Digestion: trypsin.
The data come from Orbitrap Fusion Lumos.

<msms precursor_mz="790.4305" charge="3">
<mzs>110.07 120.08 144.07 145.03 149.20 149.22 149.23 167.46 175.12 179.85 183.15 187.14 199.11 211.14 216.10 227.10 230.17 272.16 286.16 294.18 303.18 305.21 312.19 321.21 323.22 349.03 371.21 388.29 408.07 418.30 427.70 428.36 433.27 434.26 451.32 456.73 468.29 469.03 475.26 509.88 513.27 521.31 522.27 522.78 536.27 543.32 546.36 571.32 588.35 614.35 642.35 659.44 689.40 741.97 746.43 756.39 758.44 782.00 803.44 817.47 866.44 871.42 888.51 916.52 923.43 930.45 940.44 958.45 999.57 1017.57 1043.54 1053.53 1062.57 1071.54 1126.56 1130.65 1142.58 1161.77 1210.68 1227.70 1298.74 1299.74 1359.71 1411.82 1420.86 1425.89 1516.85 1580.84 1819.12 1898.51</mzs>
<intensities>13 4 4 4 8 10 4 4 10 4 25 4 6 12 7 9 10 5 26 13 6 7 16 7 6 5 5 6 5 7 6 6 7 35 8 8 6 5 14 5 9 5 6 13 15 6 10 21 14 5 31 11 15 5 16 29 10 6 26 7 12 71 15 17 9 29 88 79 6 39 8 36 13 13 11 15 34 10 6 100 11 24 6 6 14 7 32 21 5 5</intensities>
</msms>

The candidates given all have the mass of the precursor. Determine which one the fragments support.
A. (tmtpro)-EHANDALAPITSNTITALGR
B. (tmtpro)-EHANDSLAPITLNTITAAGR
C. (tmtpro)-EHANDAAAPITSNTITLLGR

(tmtpro)-EHANDSLAPITLNTITAAGR, option B.

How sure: 99%
Fragment annotation: 110.07 = Imm-H, 175.12 = y1, 183.15 = internal PI-CO, 211.14 = internal PI, 216.10 = internal NT, 272.16 = internal SLA, 286.16 = b2(2+), 294.18 = internal PIT-H2O, 303.18 = y3, 305.21 = intact tag, 312.19 = internal PIT, 427.70 = b5-NH3(2+), 434.26 = b1, 475.26 = y5, 536.27 = b7(2+), 543.32 = a2, 571.32 = b2, 588.35 = y6, 614.35 = y12(2+), 642.35 = b3, 689.40 = y7, 756.39 = b4, 803.44 = y8, 871.42 = b5, 916.52 = y9, 940.44 = b6-H2O, 958.45 = b6, 999.57 = y10-H2O, 1017.57 = y10, 1043.54 = a7, 1053.53 = b7-H2O, 1071.54 = b7, 1130.65 = y11, 1142.58 = b8, 1210.68 = y12-NH3, 1227.70 = y12, 1298.74 = y13, 1411.82 = y14